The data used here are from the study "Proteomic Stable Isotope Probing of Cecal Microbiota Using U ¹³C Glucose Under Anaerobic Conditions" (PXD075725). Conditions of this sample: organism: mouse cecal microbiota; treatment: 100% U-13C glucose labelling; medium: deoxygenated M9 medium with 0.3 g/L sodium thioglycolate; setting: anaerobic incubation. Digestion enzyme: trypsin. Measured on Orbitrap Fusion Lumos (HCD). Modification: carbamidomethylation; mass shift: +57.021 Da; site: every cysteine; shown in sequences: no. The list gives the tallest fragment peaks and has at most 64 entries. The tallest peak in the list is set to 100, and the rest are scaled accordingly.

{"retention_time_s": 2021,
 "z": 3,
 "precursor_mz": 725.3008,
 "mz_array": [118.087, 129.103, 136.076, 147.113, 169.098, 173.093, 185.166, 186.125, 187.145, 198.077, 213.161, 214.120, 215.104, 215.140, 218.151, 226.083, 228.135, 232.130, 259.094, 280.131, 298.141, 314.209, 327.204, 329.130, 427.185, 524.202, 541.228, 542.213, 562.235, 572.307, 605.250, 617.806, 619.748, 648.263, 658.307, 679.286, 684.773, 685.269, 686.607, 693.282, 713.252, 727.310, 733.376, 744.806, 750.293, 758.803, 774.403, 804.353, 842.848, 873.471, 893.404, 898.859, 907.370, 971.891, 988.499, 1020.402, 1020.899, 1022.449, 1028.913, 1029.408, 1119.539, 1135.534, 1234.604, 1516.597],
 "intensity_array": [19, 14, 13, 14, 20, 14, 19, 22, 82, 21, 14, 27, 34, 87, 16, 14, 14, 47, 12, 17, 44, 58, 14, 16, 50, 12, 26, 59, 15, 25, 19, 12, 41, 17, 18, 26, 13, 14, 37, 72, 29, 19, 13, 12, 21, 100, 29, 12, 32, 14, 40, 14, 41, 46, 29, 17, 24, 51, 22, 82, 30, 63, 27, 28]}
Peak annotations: y(1) 118.087; y(2) 232.130; y(6) 658.307; b(3) 329.130; b(6) 713.252; b(10)++ 619.748; b(11)++ 693.282; b(12) 1516.597; b(12)++ 758.803; b(14)++ 842.848; b(15)++ 907.370; b(16)++ 971.891; b(17)++ 1028.913; y(2)-H2O 214.120; y(2)-NH3 215.104; b(9)-H2O++ 542.213; b(11)-NH3++ 684.773; b(12)-NH3++ 750.293; b(15)-NH3++ 898.859; b(17)-NH3++ 1020.402; int. PAE-H2O 280.131; int. PAE 298.141; int. PAEE 427.185; int. PAEEN 541.228; int. PYQHFM 804.353; imm. Y 136.076; b(11)-NH3++ iso1 685.269; b(17)-NH3++ iso1 1020.899
Best candidate: CPACSHPYQHFMPAEENV, near certain
Mods: only the fixed ones | Chemical formula: C93H132N26O29S3 | Precursor mass error: -0.5 ppm | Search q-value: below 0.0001 | Precursor neutral mass: 2172.881 Da | Order taken from the database: C1-A3, C4-H6, P7-H10, P13-A14